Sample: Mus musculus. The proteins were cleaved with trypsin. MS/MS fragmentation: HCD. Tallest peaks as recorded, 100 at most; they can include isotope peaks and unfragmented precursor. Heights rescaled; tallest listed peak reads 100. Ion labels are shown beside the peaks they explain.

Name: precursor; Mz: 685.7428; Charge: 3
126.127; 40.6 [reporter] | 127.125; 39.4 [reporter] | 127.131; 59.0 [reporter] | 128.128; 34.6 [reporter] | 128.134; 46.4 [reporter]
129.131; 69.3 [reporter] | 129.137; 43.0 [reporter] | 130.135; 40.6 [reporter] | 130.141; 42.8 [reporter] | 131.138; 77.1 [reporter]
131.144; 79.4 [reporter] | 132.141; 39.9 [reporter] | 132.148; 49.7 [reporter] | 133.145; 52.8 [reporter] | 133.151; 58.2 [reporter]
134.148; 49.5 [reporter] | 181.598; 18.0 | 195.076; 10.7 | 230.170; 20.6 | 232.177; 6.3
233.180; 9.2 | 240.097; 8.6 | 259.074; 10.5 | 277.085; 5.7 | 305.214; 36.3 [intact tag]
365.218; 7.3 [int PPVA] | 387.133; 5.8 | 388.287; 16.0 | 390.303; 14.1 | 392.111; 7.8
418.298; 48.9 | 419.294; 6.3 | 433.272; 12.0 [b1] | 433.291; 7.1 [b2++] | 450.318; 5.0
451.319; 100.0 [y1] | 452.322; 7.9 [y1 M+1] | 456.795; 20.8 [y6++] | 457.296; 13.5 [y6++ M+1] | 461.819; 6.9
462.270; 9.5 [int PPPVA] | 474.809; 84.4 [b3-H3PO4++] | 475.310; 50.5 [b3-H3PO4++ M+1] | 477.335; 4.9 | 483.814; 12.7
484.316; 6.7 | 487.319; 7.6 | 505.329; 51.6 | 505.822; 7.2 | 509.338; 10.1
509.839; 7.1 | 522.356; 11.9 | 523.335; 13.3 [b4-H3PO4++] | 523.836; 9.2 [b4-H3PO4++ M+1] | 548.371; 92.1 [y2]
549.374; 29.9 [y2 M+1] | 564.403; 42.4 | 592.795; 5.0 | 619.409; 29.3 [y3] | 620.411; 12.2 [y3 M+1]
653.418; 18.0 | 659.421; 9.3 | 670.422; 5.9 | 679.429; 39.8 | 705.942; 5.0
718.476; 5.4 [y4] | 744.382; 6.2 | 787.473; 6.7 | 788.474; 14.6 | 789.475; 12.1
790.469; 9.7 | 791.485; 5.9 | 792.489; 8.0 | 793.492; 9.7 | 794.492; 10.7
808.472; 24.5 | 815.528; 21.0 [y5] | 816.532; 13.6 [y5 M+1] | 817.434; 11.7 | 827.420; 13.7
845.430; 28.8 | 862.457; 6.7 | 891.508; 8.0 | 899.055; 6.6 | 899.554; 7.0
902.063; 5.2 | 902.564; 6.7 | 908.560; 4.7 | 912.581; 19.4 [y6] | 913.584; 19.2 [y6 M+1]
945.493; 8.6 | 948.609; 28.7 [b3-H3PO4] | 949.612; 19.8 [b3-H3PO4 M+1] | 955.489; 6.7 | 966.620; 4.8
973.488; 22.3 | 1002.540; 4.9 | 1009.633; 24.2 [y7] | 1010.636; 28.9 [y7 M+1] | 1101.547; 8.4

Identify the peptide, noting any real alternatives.
(+304.21)-QK(+304.21)T(+79.97)PPPVAPK(+304.21), 0.99

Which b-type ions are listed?
b1 and b2.

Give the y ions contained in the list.
y1, y2, y3, y4, y5, y6 and y7.

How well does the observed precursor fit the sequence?
The computed m/z is 685.7443; the error is therefore -2.2 ppm.